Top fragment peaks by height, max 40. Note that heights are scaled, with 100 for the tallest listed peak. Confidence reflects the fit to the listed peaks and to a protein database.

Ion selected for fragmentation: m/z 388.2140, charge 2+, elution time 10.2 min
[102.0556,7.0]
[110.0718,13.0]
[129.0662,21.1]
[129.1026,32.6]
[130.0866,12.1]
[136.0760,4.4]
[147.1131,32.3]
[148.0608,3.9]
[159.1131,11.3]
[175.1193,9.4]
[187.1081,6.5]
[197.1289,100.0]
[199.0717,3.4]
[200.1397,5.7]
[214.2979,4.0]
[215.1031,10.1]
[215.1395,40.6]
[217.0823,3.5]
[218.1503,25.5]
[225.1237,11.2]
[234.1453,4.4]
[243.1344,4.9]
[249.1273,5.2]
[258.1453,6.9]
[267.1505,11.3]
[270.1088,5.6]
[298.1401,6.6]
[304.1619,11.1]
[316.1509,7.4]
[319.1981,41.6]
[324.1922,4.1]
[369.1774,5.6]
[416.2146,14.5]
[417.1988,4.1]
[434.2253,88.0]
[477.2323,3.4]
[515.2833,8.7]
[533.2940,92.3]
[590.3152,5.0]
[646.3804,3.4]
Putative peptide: EIVDTAK (confident)
PTMs: none; Monoisotopic mass: 774.4123 Da; Error: +1.4 ppm; Share of listed intensity explained: 70%; Backbone bonds with an ion: 6 of 6; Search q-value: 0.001; Taxon: Legionella pneumophila; Observed mass: 774.413 Da; Stretches of unproven order: none
Peak assignments: 102.0556 -> a1 | 129.1026 -> y1-H2O | 130.0866 -> y1-NH3 | 147.1131 -> y1 | 187.1081 -> int. VD-CO | 199.0717 -> int. DT-H2O | 200.1397 -> y2-H2O | 215.1031 -> int. VD | 215.1395 -> a2 | 217.0823 -> int. DT | 218.1503 -> y2 | 225.1237 -> b2-H2O | 243.1344 -> b2 | 258.1453 -> y5-H2O++ | 267.1505 -> y5++ | 298.1401 -> int. VDT-H2O | 316.1509 -> int. VDT | 319.1981 -> y3 | 324.1922 -> b3-H2O | 416.2146 -> y4-H2O | 417.1988 -> y4-NH3 | 434.2253 -> y4 | 515.2833 -> y5-H2O | 533.2940 -> y5 | 646.3804 -> y6

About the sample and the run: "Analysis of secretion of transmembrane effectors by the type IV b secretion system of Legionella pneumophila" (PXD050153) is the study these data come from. Organism of origin: Legionella pneumophila. The digesting enzyme was trypsin. The spectra come from Q Exactive, and fragmentation was by HCD.